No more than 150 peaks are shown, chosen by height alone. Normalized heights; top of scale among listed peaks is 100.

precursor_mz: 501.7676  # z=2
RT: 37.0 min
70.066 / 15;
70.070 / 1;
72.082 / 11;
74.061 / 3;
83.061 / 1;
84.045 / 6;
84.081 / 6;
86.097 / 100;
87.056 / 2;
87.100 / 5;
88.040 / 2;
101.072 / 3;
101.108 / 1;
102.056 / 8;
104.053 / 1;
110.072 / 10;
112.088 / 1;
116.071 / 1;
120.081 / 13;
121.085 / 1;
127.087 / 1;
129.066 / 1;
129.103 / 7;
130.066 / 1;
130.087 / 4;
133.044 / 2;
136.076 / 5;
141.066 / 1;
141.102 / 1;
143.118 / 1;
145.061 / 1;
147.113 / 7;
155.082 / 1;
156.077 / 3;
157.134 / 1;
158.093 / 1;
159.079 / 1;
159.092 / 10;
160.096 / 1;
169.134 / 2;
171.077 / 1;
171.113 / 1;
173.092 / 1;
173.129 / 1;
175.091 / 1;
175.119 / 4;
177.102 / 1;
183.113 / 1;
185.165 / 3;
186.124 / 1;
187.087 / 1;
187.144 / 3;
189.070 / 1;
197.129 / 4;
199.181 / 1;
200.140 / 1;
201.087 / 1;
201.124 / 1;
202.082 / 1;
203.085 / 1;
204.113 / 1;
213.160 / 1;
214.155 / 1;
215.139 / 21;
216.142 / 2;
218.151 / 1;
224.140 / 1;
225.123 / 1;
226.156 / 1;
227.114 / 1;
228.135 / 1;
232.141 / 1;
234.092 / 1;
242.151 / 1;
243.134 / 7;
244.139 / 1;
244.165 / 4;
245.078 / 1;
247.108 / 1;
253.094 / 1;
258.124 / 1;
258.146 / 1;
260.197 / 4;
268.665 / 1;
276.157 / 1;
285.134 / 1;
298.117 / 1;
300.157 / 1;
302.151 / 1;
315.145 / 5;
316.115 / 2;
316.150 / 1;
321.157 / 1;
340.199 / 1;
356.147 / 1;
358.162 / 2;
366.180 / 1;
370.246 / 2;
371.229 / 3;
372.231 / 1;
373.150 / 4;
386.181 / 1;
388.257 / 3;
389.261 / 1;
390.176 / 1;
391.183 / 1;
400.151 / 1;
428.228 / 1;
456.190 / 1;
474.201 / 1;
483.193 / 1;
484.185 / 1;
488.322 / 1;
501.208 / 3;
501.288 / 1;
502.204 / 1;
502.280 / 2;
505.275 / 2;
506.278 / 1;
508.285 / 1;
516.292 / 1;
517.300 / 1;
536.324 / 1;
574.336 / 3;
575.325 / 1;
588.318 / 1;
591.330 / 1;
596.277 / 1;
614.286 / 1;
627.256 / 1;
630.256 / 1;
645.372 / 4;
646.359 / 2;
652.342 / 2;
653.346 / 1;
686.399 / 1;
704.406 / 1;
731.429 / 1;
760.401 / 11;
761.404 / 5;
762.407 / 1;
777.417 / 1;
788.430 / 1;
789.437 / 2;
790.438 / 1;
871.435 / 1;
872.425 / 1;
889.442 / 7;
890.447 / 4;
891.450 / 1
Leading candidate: IEDAWQLK
Estimated probability: 99%
Formula: C46H71N11O14 | Explained intensity: 61% | Bond coverage: 7 of 7 | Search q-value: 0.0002
Identified fragments:
imm. E-H2O 84.045
imm. K-NH3 84.081
imm. L/I 86.097
imm. L/I 13C 87.100
imm. D 88.040
imm. Q 101.072
imm. K 101.108
imm. E 102.056
y1-H2O 129.103
y1-NH3 130.087
y1 147.113
imm. W 159.092
imm. W 13C 160.096
int. QL-CO 214.155
a2 215.139
a2 13C 216.142
b2-H2O 225.123
int. QL 242.151
b2 243.134
b2 13C 244.139
int. ED 245.078
int. AW 258.124
y2 260.197
int. WQ 315.145
int. EDA 316.115
int. WQ 13C 316.150
b3 358.162
y3-H2O 370.246
y3-NH3 371.229
y3-NH3 13C 372.231
int. DAW 373.150
int. AWQ 386.181
y3 388.257
y3 13C 389.261
int. WQL 428.228
int. DAWQ 501.208
y4 574.336
y5 645.372
y6 760.401
y6 13C 761.404
y6 13C2 762.407
y7-H2O 871.435
y7 889.442
y7 13C 890.447
y7 13C2 891.450

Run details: enzyme=trypsin. These are HCD spectra.